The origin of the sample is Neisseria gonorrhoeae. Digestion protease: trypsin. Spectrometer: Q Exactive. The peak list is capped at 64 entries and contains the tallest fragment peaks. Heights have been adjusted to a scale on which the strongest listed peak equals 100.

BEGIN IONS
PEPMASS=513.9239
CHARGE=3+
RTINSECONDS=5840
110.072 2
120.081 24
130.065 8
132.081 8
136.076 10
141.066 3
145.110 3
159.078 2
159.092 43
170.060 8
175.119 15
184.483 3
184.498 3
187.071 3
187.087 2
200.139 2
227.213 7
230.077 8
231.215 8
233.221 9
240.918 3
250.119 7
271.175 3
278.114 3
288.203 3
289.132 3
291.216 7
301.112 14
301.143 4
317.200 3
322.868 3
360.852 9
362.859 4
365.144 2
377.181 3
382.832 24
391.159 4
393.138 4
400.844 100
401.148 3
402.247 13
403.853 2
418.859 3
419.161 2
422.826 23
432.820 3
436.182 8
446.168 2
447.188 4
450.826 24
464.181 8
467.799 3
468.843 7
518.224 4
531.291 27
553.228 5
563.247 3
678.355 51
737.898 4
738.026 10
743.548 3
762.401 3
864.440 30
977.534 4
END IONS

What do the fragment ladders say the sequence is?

The 3+ precursor at m/z 513.9239 corresponds to a neutral mass of 1538.750 Da.

The y series is read from the C-terminus and starts from water plus a proton (19.018):
y1 175.119: +156.101 = R
y2 288.203: +113.084 = L/I
y3 402.247: +114.044 = N
y4 531.291: +129.044 = E
y5 678.355: +147.064 = F
y6 864.440: +186.085 = W
y7 977.534: +113.094 = L/I
Subtract the last y ion from the whole peptide (MH+): 562.22 = a gap that this step does not resolve

In the b series, reading runs from the N-terminus and begins at a proton (1.007):
b ion 187.071: +186.064 = a gap, perhaps W, or A + D, or E + G
b ion 301.112: +114.041 = N
b ion 464.181: +163.069 = Y
b ion 563.247: +99.066 = V

Combined: (186.064 Da)NYVLWFENLR. These steps give only the mass of each gap. L = Leu or Ile.

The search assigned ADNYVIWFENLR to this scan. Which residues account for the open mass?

The gap of 186.064 is AD, calculated 186.064.
Whole peptide: calculated 1538.752 Da, measured 1538.750.

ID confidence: confident, 99%
Labelled peaks: 120.081 (imm. F) | 136.076 (imm. Y) | 159.078 (a2) | 159.092 (imm. W) | 175.119 (y1) | 187.071 (b2) | 230.077 (internal-DN) | 250.119 (internal-NY-CO) | 271.175 (y2-NH3) | 278.114 (internal-NY) | 288.203 (y2) | 301.112 (b3) | 377.181 (internal-NYV) | 391.159 (internal-FEN) | 393.138 (internal-DNY) | 402.247 (y3) | 436.182 (a4) | 446.168 (b4-H2O) | 464.181 (b4) | 531.291 (y4) | 563.247 (b5) | 678.355 (y5) | 864.440 (y6) | 977.534 (y7)